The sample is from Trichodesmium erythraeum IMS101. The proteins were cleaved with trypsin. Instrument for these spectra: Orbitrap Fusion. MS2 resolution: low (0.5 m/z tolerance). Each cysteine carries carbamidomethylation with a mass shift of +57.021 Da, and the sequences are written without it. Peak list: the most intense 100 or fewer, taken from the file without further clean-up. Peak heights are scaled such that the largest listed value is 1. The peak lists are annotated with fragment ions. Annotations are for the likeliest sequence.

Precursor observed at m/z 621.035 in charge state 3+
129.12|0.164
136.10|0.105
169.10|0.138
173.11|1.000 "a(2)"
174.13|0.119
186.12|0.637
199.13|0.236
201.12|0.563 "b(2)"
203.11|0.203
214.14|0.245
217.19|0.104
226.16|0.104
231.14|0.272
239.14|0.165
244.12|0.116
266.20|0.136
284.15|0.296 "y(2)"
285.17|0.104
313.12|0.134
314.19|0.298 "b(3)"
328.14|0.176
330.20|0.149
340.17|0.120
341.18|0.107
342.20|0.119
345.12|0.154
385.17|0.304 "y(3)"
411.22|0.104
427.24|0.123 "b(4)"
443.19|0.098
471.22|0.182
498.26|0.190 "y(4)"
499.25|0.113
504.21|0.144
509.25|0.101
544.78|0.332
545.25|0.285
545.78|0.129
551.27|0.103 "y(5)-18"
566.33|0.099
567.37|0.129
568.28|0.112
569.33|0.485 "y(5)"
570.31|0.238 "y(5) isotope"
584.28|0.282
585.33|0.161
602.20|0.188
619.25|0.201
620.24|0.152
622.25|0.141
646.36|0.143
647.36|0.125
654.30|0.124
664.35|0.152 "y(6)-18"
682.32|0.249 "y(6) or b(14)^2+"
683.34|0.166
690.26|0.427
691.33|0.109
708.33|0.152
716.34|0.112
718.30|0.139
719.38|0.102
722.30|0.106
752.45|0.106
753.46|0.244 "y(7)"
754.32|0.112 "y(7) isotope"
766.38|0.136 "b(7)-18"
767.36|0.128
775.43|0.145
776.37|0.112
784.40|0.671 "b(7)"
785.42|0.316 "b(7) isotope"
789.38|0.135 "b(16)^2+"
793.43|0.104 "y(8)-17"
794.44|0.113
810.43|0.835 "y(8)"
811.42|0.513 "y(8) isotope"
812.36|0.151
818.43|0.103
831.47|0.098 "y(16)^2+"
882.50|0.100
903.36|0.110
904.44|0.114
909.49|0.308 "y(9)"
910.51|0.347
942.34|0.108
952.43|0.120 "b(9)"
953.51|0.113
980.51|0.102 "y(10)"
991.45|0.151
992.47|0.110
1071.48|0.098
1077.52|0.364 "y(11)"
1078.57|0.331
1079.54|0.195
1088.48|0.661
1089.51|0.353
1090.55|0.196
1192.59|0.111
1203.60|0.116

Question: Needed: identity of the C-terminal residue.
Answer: Lysine [K].

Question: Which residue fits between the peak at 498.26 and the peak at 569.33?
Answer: Observed difference: 71.07. Matching residue: alanine (A). Residue mass: 71.04.

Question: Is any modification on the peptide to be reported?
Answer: Nope.

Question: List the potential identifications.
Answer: TVILDKNPAVGALAITHK
Certainty: very strong

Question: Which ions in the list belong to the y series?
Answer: y2, y3, y4, y5, y7, y8, y9, y10, y11 and y16.

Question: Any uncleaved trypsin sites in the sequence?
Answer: The sequence shows 1: after K6.

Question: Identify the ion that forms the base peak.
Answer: The annotation at m/z 173.11 is a(2), which stands for the first 2 residues (TV), charge 1+, minus CO.

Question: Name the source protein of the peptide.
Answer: Thioredoxin-disulfide reductase (Tery_1699, Q114W0), residues 31 to 48.